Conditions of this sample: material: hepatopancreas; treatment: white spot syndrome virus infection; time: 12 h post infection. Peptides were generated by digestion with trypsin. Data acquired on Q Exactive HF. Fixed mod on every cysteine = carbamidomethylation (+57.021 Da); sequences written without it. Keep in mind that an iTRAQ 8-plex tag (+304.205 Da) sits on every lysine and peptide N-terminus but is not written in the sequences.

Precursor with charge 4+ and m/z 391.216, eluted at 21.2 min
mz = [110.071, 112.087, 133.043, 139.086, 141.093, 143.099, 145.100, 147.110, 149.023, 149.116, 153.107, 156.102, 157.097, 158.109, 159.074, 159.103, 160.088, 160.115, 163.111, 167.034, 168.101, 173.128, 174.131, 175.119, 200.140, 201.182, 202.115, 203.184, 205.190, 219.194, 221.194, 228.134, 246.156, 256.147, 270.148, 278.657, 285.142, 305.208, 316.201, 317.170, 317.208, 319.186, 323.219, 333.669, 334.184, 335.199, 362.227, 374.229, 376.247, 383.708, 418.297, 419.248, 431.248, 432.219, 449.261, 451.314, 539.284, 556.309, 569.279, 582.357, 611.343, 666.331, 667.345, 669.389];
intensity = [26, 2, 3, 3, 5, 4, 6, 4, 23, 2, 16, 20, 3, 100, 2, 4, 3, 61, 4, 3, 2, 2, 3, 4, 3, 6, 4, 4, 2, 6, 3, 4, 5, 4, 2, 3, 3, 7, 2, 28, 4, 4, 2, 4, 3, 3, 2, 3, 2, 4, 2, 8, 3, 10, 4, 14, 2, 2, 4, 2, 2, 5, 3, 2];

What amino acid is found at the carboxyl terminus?
Arginine, symbol R.

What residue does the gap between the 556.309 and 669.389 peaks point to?
The observed gap, 113.080, agrees with the residue mass of leucine or isoleucine (L/I), 113.084.

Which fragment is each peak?
ion	m/z
immonium H	110.07
immonium R-NH3	112.09
y1	175.12
y2	246.16
b2-NH3++	270.15
b2++	278.66
y5++	285.14
y6++	333.67
b3++	335.20
b4-NH3++	383.71
b1	419.25
y4	432.22
b2-NH3	539.28
b2	556.31
y5	569.28
y6	666.33
b3	669.39

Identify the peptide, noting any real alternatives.
NHLNLPHGEAR [firm]

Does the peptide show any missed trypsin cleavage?
Zero missed sites.

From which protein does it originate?
C-type lectin (C7M84_007127, A0A3R7M7S8), residues 68 to 78; the same sequence is also encoded elsewhere (other genes: 1).

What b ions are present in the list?
b1, b2 and b3.

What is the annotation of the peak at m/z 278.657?
mz=278.657; ion=b2++; description=the first 2 residues (NH), charge 2+